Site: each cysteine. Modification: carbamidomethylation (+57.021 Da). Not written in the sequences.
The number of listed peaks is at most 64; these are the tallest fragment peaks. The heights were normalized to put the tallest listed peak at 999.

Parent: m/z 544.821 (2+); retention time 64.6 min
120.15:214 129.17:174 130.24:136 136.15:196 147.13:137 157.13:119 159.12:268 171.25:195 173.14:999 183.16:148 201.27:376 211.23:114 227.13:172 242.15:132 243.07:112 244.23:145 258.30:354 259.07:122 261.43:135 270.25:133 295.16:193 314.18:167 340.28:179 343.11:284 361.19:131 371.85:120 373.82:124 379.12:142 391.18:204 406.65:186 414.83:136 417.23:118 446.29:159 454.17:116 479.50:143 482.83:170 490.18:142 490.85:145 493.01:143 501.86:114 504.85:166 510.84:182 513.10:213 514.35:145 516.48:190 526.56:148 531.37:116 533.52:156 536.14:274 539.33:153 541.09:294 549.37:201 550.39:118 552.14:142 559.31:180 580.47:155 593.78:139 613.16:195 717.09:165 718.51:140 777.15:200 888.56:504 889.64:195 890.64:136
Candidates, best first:
1. TVGLVEFPVK (confidence 98%)
PTMs: none
Monoisotopic mass: 1087.6277 Da
Matched intensity: 33%
Bond coverage: 5 of 9
Order not fixed by the main ion series: T1-V2, V5-E6, F7-V9
What each peak is: y1 = 147.13, y4 = 490.18, y6 = 718.51, y8 = 888.56, b2 = 201.27, b3 = 258.30, y1-H2O = 129.17, b2-H2O = 183.16, a2 = 173.14, y3 or a4 = 343.11, prec-H2O 2+ = 536.14, imm. F = 120.15, y8 isotope = 889.64

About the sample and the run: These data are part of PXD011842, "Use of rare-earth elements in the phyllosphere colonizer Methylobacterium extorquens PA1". Biological source: Methylorubrum extorquens PA1. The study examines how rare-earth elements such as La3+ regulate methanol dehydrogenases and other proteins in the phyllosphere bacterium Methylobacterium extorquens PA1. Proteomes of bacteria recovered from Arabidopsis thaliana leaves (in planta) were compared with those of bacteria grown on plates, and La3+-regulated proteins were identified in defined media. The sample: strain: PA1; material: bacterial cells; setting: in planta (Arabidopsis thaliana phyllosphere). Enzyme used for proteolysis: trypsin. Spectra were acquired by HCD fragmentation; the instrument was Orbitrap Fusion. The fragment scans are low resolution (about ±0.5 m/z).